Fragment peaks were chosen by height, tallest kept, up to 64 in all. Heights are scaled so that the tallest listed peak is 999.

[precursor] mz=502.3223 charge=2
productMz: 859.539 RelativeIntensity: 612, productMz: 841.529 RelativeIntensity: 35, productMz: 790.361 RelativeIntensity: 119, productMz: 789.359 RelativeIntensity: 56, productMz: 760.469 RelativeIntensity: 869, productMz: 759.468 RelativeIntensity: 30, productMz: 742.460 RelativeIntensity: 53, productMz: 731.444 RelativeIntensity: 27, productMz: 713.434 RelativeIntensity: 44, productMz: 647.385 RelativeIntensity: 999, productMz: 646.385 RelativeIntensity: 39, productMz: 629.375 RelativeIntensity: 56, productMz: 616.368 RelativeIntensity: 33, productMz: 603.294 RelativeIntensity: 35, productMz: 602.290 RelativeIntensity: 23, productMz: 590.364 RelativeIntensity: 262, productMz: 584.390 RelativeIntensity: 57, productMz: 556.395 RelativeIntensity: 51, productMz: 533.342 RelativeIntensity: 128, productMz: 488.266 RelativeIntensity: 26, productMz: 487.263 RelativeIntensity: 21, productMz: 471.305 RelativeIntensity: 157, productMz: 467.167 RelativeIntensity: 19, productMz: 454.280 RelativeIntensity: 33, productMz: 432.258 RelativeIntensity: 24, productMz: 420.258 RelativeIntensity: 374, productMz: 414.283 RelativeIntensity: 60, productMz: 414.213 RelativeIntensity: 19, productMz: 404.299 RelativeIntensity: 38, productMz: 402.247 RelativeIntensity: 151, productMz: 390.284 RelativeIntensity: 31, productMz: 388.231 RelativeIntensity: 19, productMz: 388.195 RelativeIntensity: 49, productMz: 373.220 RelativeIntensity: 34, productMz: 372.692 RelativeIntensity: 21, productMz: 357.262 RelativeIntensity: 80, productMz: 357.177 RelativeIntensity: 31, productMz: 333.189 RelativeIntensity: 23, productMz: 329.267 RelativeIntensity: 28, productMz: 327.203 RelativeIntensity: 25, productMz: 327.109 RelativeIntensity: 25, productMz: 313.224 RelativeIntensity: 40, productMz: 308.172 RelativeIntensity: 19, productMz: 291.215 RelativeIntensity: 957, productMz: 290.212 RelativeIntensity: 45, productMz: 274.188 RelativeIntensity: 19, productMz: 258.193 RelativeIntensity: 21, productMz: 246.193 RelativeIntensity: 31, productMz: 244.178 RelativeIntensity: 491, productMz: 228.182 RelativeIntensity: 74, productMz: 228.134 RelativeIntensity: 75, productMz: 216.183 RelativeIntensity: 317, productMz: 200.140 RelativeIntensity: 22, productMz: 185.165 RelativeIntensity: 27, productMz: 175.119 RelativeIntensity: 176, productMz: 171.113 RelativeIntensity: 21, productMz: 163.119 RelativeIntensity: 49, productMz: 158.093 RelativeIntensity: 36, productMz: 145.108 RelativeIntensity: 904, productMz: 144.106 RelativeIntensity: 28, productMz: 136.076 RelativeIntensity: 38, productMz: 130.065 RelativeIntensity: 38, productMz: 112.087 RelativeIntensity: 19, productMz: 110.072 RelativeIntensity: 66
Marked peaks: {"whole tag": 145.108, "int IG": 171.113, "a1": 216.183, "int IGG": 228.134, "b1": 244.178, "y1-NH3": 274.188, "y1": 291.215, "a2": 329.267, "int GGLE": 357.177, "b2": 357.262, "y2-H2O": 402.247, "b3": 414.283, "y2": 420.258, "b4": 471.305, "y3": 533.342, "a5": 556.395, "b5": 584.390, "y4": 590.364, "y5-H2O": 629.375, "y5": 647.385, "b6": 713.434, "y6-H2O": 742.460, "y6": 760.469}
Proposed peptide: [iTRAQ4plex]-VIGGLEK[iTRAQ4plex]
Confidence: 85%
Other possibilities: [iTRAQ4plex]-VLGGLEK[iTRAQ4plex] [15%]
Modified residues: an iTRAQ 4-plex tag on the N-terminus and an iTRAQ 4-plex tag on K7; Formula: C40[13C]6H82N10[15N]2O12; Precursor error: -1.7 ppm; Bonds covered: 6 of 6; Observed mass: 1002.630 Da

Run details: Sample: Mus musculus. Experimental condition: material: sperm; itraq mix: Cmtm4 knockout and wild type. Protease: trypsin. The spectra were recorded on Q Exactive.